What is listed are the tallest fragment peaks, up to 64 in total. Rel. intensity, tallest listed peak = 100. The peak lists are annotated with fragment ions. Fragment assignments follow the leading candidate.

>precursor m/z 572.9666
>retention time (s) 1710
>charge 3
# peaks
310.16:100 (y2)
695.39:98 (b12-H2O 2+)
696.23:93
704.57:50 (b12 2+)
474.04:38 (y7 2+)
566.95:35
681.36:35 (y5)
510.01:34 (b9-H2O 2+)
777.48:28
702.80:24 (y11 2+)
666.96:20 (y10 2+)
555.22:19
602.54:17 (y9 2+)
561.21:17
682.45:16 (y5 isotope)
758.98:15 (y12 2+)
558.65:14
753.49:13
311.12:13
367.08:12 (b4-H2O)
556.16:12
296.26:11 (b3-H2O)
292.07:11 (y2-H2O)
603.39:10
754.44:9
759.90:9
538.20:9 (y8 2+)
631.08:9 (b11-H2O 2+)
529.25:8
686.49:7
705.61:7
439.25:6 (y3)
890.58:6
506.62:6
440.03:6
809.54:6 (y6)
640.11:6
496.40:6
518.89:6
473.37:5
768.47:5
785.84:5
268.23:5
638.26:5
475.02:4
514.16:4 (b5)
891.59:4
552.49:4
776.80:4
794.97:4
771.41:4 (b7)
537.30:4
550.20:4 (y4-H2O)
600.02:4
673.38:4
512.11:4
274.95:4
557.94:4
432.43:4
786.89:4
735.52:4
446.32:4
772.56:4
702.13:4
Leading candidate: EALAEKEHKLEEYK 99%
PTMs: none
Monoisotopic mass: 1715.8730 Da
Error: +2.9 ppm
Bond coverage: 10 of 13
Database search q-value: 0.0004
Order not fixed by the main ion series: E1-A2, L10-E11, Y13-K14

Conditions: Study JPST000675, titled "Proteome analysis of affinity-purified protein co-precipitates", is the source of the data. Taxonomy: Homo sapiens. Proteins co-purifying with affinity-purified constructs from nucleosome/chromatin fractions of HEK293T cells were identified by mass spectrometry. Experimental condition: strain: HEK293T; material: nucleosome/chromatin fraction; extract: affinity purification. Digest: trypsin. Fragment tolerance: 0.5 m/z.